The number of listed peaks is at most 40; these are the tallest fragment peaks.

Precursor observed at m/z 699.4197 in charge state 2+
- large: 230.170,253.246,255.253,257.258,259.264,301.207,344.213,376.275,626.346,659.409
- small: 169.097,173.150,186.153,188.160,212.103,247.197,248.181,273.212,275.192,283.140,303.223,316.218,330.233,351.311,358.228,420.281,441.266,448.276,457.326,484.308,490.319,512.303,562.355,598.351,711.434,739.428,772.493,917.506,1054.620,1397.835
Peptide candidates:
1. (+229.16)-NPANLPWK(+229.16) (firm, 99%)
PTMs: a TMT 6/10/11-plex tag on the N-terminus and a TMT 6/10/11-plex tag on K8
Elemental formula: C60[13C]8H106N14[15N]2O15
Monoisotopic mass: 1396.8233 Da
Backbone bonds with an ion: 7 of 7
Precursor neutral mass: 1396.825 Da
Peaks accounted for: 230.170 -> whole tag, 283.140 -> int PAN, 316.218 -> a1, 344.213 -> b1, 376.275 -> y1, 441.266 -> b2, 484.308 -> a3, 512.303 -> b3, 562.355 -> y2, 598.351 -> a4, 626.346 -> b4, 659.409 -> y3, 711.434 -> a5, 739.428 -> b5, 772.493 -> y4, 1054.620 -> y7, 1397.835 -> precursor

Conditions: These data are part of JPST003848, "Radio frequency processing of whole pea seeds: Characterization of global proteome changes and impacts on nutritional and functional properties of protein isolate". Derived from Lathyrus oleraceus subsp. oleraceus. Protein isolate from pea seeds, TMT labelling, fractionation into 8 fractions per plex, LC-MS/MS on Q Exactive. Experimental condition: material: seed protein isolate. Proteins were subjected to digestion with trypsin. Acquisition was done on Q Exactive.